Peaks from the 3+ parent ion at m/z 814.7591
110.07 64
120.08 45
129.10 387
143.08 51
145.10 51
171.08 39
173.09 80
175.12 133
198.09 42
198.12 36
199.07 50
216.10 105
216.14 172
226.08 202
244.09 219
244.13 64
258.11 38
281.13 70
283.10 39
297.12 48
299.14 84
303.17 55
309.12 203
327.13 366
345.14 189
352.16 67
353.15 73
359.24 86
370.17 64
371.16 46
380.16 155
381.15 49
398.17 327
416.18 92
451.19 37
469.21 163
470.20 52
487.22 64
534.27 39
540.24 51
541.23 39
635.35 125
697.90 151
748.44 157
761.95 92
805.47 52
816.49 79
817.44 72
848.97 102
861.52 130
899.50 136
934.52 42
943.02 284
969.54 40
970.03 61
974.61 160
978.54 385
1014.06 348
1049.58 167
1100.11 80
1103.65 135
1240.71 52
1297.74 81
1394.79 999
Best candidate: ENTAAASTSSKPGHELLLFEALR
Match confidence: 99%
Modified residues: none
Mass error: +0.2 ppm
Explained intensity: 79%
Bond coverage: 19 of 22
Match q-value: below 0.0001
Order not fixed by the main ion series: E1-N2, F19-E20, A21-L22
Assigned peaks:
  175.12 y_1
  359.24 y_3
  635.35 y_5
  748.44 y_6
  861.52 y_7
  974.61 y_8
  1103.65 y_9
  1240.71 y_10
  1297.74 y_11
  1394.79 y_12
  697.90 y_12 2+
  761.95 y_13 2+
  805.47 y_14 2+
  848.97 y_15 2+
  899.50 y_16 2+
  943.02 y_17 2+
  978.54 y_18 2+
  1014.06 y_19 2+
  1049.58 y_20 2+
  1100.11 y_21 2+
  244.09 b_2
  345.14 b_3
  416.18 b_4
  487.22 b_5
  969.54 y_18-H2O 2+
  226.08 b_2-H2O
  327.13 b_3-H2O
  398.17 b_4-H2O
  469.21 b_5-H2O
  540.24 b_6-H2O
  541.23 b_6-NH3
  216.10 a_2
  143.08 AA internal
  145.10 TA-CO internal
  173.09 TA internal
  198.12 SK-H2O internal
  216.14 SK internal
  244.13 TAA internal
  303.17 SSK internal
  534.27 PGHEL internal
  110.07 imm H
  120.08 imm F
  970.03 y_18-H2O 2+ iso1

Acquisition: The protease here was trypsin. Fragmentation method: HCD.